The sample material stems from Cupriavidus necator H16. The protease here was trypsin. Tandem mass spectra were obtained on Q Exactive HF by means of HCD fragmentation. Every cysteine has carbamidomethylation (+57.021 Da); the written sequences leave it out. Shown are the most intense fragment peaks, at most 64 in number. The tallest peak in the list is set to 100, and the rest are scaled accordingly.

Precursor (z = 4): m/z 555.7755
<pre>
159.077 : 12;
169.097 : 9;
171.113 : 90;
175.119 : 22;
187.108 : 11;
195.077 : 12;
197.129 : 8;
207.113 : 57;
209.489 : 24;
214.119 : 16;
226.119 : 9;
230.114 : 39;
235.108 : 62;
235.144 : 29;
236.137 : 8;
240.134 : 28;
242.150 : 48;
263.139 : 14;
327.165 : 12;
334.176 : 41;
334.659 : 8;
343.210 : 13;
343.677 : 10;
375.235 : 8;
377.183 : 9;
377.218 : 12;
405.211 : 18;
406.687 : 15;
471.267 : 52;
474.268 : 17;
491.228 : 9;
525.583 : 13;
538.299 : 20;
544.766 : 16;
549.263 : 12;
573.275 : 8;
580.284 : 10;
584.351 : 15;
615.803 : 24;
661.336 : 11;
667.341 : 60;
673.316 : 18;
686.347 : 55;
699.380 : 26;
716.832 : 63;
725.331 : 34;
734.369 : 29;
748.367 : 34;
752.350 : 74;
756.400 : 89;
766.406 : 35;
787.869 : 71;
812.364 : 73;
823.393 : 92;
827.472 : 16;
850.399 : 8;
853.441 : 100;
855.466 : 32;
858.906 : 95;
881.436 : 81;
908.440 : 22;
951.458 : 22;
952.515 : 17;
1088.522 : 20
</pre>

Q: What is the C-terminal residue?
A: Arginine, R.

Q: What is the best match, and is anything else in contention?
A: AVAYVAAAASDAAHQHPDEAVR - near certain

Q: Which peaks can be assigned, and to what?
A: 159.077 is int AS | 171.113 is b2 | 175.119 is y1 | 207.113 is int AY-CO | 214.119 is int AAA | 230.114 is int AAS | 235.108 is int AY | 235.144 is int YV-CO | 242.150 is b3 | 263.139 is int YV | 334.176 is int VAY | 343.677 is y6++ | 377.218 is a4 | 405.211 is b4 | 474.268 is y4 | 525.583 is y15+++ | 544.766 is y9++ | 549.263 is y16+++ | 580.284 is y10++ | 615.803 is y11++ | 673.316 is y12++ | 686.347 is y6 | 699.380 is b8-H2O | 716.832 is y13++ | 752.350 is y14++ | 787.869 is y15++ | 850.399 is y17-NH3++ | 858.906 is y17++ | 908.440 is y18++ | 951.458 is y8 | 1088.522 is y9